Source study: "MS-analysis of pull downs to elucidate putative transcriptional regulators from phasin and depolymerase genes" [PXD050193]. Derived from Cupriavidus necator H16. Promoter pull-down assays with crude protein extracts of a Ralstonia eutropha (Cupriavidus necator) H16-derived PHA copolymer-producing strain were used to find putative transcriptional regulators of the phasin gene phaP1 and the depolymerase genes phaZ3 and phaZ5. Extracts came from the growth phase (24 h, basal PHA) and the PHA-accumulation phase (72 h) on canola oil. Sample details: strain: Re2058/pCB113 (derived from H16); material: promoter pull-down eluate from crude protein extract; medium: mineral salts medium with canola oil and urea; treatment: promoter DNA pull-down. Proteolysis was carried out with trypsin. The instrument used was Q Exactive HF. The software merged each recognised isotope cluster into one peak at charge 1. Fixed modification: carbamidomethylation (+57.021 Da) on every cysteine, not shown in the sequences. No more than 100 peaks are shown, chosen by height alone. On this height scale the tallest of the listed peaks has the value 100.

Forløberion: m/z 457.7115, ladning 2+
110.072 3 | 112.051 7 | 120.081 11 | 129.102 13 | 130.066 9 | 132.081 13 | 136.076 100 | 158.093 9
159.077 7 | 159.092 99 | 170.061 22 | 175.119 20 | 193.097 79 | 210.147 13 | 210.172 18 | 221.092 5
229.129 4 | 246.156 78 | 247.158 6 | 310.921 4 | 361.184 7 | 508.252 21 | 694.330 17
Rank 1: GYWFDAR, probability 99%
Error: +0.2 ppm; Explained intensity: 80%; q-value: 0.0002; Protein match: Nitrous oxide reductase accessory protein NosL (nosL, Q7WX94); Organism: Cupriavidus necator; Stretches of unproven order: G1-Y2
Identified fragments: 175.119 (y1) | 246.156 (y2) | 361.184 (y3) | 508.252 (y4) | 694.330 (y5) | 221.092 (b2) | 158.093 (y1-NH3) | 229.129 (y2-NH3) | 193.097 (a2) | 120.081 (imm. F) | 136.076 (imm. Y) | 159.092 (imm. W) | 247.158 (y2 M+1)